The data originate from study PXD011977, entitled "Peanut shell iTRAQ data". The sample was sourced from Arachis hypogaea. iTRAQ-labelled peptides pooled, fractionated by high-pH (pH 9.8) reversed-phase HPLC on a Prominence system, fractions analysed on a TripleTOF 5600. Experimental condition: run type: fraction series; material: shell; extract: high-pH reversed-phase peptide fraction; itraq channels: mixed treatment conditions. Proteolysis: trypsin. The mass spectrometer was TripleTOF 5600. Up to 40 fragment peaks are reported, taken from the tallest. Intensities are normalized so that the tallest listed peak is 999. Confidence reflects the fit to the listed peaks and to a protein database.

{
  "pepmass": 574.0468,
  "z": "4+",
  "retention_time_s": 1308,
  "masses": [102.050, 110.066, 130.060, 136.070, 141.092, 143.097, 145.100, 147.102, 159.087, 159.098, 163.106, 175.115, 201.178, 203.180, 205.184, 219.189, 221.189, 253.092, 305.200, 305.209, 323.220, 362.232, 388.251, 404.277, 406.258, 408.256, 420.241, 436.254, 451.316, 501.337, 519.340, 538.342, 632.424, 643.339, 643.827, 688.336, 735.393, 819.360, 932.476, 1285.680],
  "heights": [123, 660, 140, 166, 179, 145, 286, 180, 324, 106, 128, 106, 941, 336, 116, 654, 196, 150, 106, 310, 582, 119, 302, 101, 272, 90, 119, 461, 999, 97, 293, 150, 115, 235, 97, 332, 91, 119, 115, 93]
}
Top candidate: (+304.21)-TILEGSNMDEMTESK(+304.21) (good)
Calculated mass: 2292.1439 Da
Mass error: +6.2 ppm
Bond coverage: 5 of 14
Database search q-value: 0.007
Protein: DEK-C domain-containing protein (Ahy_A03g013378, A0A445DVC6)
Residues: 16-30
Taxon: Arachis hypogaea
Measured neutral mass: 2292.158 Da
Residues whose order the peaks leave open: E4-E13
Fragment matches: [(305.209, "whole tag"), (406.258, "b1"), (451.316, "y1"), (519.340, "b2"), (538.342, "y2"), (632.424, "b3")]